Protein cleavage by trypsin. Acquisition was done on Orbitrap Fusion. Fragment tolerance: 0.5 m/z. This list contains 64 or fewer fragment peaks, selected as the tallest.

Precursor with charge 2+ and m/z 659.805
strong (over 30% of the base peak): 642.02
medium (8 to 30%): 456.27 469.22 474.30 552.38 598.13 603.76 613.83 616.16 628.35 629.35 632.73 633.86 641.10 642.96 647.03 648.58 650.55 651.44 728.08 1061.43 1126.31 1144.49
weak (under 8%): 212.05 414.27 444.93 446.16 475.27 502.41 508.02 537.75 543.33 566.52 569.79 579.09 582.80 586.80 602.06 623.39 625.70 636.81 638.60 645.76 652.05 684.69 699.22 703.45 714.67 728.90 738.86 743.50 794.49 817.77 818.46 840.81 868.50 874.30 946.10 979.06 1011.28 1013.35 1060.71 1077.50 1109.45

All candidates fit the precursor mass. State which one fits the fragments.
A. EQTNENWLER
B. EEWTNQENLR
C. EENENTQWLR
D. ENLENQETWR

Answer C: EENENTQWLR.

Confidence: near certain
Labelled peaks:
| m/z | ion |
|---|---|
| 616.16 | b5 |
| 650.55 | p-H2O 2+ |
| 474.30 | y3 |
| 1144.49 | b9 |
| 456.27 | y3-H2O |
| 1126.31 | b9-H2O |
| 598.13 | b5-H2O |
| 699.22 | b6-H2O |
| 703.45 | y5 |
| 1013.35 | b8-H2O |
| 1060.71 | y8 |